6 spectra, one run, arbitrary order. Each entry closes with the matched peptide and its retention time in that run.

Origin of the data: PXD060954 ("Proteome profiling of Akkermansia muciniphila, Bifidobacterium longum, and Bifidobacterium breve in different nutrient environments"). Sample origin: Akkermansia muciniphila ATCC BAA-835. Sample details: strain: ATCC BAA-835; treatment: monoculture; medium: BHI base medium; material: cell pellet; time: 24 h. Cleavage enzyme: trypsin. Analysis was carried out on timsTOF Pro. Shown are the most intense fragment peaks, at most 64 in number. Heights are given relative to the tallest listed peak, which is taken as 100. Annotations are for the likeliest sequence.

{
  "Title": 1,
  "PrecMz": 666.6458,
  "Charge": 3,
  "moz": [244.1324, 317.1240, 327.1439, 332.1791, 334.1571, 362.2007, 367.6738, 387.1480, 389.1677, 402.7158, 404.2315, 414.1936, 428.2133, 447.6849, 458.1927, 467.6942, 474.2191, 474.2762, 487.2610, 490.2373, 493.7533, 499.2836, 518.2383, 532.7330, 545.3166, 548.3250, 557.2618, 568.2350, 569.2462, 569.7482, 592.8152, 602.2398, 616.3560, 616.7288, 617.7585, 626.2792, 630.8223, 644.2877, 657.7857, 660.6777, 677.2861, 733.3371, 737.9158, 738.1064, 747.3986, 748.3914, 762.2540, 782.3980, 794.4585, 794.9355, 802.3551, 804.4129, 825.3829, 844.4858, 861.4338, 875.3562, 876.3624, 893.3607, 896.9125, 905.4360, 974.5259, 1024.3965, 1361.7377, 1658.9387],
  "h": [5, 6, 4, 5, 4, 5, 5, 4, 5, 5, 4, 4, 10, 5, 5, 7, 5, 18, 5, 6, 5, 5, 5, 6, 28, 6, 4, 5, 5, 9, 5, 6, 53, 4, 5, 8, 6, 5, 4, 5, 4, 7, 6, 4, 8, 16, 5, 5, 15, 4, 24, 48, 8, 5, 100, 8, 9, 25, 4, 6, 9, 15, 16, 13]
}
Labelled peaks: y_3 = 474.2762, y_4 = 545.3166, y_5 = 616.3560, y_6 = 747.3986, y_7 = 804.4129, y_7^2 = 402.7158, y_8 = 861.4338, y_9 = 974.5259, y_17^2 = 905.4360, b_8 = 733.3371, b_9 = 893.3607, b_10 = 1024.3965, y_17-NH3^2 = 896.9125, b_5-H2O = 428.2133, b_7-H2O = 644.2877, b_9-H2O = 875.3562, int GGMA = 317.1240
Best hit: STIGSSEAC[+57.0215]MLGGMAALWR (0.99)
RT: 24.8 min

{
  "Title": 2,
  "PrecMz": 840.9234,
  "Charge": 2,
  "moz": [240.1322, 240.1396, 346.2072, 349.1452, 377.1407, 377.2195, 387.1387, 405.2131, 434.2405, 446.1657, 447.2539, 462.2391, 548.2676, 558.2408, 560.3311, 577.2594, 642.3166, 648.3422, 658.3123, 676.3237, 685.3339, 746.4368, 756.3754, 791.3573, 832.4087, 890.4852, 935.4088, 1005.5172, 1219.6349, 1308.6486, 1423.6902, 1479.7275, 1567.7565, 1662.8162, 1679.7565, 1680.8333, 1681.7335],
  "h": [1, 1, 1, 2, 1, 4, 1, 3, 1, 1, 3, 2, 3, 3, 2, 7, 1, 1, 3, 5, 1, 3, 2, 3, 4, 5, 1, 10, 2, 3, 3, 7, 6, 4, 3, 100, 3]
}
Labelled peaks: y_3 = 346.2072, y_4 = 447.2539, y_5 = 560.3311, y_7 = 746.4368, y_9 = 890.4852, y_10 = 1005.5172, y_12 = 1219.6349, y_14 = 1423.6902, y_16 = 1567.7565, b_4 = 405.2131, b_5 = 462.2391, b_6 = 577.2594, b_7 = 676.3237, b_8 = 791.3573, b_10 = 935.4088, b_3-H2O = 240.1322, b_7-H2O = 658.3123, a_4 = 377.2195, a_5 = 434.2405, p-NH3^2 = 832.4087, p = 1680.8333
Best hit: LSGFGDVN[+0.9840]SGSVITAQK (0.99)
RT: 16.7 min

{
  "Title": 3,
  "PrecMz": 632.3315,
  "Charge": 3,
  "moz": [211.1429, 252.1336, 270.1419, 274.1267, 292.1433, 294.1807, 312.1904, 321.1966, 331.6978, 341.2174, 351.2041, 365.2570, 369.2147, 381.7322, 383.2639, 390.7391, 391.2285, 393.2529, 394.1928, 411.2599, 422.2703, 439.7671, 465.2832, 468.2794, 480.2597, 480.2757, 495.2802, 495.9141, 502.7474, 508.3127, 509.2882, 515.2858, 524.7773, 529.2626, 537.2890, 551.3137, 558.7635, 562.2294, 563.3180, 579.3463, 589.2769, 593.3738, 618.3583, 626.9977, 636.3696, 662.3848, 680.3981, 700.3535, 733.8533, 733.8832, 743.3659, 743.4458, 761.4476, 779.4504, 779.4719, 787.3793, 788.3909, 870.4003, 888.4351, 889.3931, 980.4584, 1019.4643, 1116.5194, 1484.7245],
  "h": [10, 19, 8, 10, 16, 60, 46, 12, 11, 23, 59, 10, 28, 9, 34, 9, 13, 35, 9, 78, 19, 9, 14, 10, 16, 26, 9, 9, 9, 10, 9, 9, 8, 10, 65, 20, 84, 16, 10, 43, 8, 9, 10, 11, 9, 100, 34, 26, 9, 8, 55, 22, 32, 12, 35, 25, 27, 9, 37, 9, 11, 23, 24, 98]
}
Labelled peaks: y_4 = 480.2757, y_5 = 537.2890, y_6 = 700.3535, y_7 = 787.3793, y_7^2 = 394.1928, y_8 = 888.4351, y_9 = 1019.4643, y_10 = 1116.5194, y_10^2 = 558.7635, y_14 = 1484.7245, b_2 = 211.1429, b_3 = 312.1904, b_4 = 411.2599, b_5 = 508.3127, b_6 = 579.3463, b_7 = 680.3981, b_8 = 779.4719, y_14-H2O^2 = 733.8533, b_3-H2O = 294.1807, b_4-H2O = 393.2529, b_7-H2O = 662.3848, b_8-H2O = 761.4476, a_4 = 383.2639, int PAT-H2O = 252.1336, int PAT = 270.1419, int TVPA = 369.2147
Best hit: PLTVPATVPMTSYGPHAR (0.99)
RT: 20.1 min

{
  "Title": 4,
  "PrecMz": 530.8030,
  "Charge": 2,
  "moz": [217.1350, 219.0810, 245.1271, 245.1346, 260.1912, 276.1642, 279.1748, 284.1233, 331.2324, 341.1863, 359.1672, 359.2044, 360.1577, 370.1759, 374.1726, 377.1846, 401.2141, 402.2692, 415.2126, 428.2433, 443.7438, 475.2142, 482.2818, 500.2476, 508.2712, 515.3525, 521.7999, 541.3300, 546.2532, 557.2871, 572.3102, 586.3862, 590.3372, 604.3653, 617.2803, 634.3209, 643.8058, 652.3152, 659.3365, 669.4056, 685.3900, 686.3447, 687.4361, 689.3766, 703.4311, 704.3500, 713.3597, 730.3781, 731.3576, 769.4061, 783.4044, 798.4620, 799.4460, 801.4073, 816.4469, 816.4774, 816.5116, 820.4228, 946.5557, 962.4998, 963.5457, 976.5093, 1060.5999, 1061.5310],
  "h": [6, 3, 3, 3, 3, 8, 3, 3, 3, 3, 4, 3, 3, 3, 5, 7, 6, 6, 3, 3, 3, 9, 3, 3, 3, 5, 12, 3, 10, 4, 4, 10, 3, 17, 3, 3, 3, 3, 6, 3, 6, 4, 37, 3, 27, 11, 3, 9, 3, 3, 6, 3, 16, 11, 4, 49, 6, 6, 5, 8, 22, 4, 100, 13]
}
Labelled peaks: y_3 = 331.2324, y_4 = 402.2692, y_5 = 515.3525, y_6 = 586.3862, y_7 = 687.4361, y_8 = 816.4774, y_9 = 963.5457, y_9^2 = 482.2818, b_2 = 245.1271, b_3 = 374.1726, b_4 = 475.2142, b_5 = 546.2532, b_6 = 659.3365, b_7 = 730.3781, b_8 = 801.4073, y_8-H2O = 798.4620, y_8-NH3 = 799.4460, b_8-H2O = 783.4044, a_2 = 217.1350, p-H2O^2 = 521.7999, p = 1060.5999
Best hit: PFETAIAAIK (0.99)
RT: 17.5 min

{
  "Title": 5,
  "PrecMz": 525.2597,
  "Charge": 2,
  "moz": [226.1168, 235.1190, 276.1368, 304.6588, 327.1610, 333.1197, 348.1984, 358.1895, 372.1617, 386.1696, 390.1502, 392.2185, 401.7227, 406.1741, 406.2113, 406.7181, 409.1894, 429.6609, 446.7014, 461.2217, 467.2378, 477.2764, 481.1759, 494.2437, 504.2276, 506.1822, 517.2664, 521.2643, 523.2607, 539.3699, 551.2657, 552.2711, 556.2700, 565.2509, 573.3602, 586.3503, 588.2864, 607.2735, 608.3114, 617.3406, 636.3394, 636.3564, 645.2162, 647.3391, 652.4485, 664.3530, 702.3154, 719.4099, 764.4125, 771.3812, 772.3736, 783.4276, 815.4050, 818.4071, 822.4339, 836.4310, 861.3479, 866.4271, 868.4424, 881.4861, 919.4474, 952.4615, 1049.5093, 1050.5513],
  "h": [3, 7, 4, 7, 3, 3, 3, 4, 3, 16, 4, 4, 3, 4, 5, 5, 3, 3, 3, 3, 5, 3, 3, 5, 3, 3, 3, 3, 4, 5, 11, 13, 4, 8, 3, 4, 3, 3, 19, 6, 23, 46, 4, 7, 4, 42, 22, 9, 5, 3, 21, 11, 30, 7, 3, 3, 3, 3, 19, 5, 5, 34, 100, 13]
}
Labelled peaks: y_3 = 386.1696, y_5 = 556.2700, b_4 = 494.2437, b_5 = 551.2657, b_5^2 = 276.1368, b_6 = 664.3530, b_7^2 = 406.2113, b_8 = 868.4424, a_6 = 636.3564, p = 1049.5093
Best hit: RAEHGIFGY (0.95)
RT: 14.5 min

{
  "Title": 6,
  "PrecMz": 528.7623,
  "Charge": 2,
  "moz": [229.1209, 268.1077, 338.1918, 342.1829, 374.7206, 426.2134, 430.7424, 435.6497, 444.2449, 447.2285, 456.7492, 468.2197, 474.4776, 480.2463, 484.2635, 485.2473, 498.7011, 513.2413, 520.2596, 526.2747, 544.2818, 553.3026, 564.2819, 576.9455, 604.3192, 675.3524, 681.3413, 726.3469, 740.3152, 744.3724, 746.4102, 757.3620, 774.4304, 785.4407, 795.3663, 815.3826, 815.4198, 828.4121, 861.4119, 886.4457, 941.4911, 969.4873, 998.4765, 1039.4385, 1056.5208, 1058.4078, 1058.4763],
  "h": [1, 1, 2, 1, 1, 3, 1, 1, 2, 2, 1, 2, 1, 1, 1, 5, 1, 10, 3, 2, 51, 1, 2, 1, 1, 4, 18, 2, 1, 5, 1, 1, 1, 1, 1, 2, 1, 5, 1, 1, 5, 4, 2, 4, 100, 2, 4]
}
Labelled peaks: y_4 = 447.2285, y_5 = 544.2818, y_6 = 681.3413, y_7 = 828.4121, y_8 = 941.4911, b_2 = 229.1209, b_4 = 513.2413, b_7 = 795.3663, y_5-H2O = 526.2747, a_4 = 485.2473, p-NH3^2 = 520.2596, p = 1056.5208
Best hit: DLFHPNASR (0.99)
RT: 16.7 min